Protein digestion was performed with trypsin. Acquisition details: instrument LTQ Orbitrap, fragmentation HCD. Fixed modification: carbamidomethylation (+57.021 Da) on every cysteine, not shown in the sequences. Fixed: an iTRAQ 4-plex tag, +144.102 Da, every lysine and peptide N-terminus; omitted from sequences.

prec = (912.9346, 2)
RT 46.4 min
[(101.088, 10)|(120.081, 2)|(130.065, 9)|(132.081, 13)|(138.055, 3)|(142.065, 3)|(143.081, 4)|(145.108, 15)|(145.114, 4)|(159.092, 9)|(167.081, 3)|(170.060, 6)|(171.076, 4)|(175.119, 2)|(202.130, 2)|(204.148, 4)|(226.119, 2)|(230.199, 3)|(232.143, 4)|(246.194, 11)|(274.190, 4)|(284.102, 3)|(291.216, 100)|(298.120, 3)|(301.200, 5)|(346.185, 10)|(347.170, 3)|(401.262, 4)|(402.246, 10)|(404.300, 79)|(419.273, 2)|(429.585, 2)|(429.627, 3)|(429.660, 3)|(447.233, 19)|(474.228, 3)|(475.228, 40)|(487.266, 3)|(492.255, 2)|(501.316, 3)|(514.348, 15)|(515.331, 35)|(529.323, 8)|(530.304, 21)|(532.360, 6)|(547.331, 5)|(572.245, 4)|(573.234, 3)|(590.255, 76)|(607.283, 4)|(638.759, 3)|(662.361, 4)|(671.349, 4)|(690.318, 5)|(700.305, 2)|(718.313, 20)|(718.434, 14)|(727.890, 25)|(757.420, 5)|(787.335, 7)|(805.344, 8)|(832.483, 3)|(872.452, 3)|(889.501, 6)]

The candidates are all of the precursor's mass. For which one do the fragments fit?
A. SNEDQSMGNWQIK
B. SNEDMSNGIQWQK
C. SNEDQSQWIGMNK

Option A.

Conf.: 0.99
Ions assigned: {"145.108": "whole tag", "159.092": "imm W", "204.148": "a1", "232.143": "b1", "274.190": "y1-NH3", "291.216": "y1", "346.185": "b2", "404.300": "y2", "447.233": "a3", "475.228": "b3", "514.348": "y3-H2O", "515.331": "y3-NH3", "532.360": "y3", "572.245": "b4-H2O", "573.234": "b4-NH3", "590.255": "b4", "690.318": "a5", "700.305": "b5-H2O", "718.313": "b5", "718.434": "y4", "787.335": "b6-H2O", "805.344": "b6", "832.483": "y5", "889.501": "y6"}